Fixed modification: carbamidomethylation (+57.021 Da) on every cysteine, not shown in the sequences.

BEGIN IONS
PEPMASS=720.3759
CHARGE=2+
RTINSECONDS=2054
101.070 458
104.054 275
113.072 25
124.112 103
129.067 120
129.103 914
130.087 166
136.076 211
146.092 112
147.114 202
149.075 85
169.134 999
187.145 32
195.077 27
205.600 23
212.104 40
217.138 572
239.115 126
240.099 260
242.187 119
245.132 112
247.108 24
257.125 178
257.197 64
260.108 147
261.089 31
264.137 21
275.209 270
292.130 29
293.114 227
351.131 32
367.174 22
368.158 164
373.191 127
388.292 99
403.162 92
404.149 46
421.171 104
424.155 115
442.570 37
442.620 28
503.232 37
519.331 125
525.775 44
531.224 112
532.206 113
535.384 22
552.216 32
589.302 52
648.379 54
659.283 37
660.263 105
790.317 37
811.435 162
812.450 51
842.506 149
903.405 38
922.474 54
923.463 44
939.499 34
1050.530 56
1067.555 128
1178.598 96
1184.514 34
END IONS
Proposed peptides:
  LMQQQYEMLKK: 0.99
PTMs: none
Calculated monoisotopic mass: 1438.7312 Da
Explained intensity: 55%
Bond coverage: 9 of 10
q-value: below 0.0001
Precursor neutral mass: 1438.737 Da
Annotated peaks:
ion	m/z
imm Q	101.070
imm M	104.054
y1-H2O	129.103
y1-NH3	130.087
imm Y	136.076
y1	147.114
a2	217.138
b2	245.132
y2-H2O	257.197
y2	275.209
b3	373.191
y3	388.292
int QYE-H2O	403.162
int QYE	421.171
int YEM	424.155
y4	519.331
y8-NH3²⁺	525.775
int QYEM	552.216
y9-H2O²⁺	589.302
y5	648.379
y6	811.435
b7-H2O	903.405
y7-NH3	922.474
y7	939.499
y8-NH3	1050.530
y8	1067.555
y9-NH3	1178.598

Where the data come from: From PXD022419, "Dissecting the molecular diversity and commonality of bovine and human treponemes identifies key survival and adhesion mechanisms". Conditions of this sample: material: cell pellet. Peptides were produced with trypsin as the protease. The mass spectrometer was Q Exactive.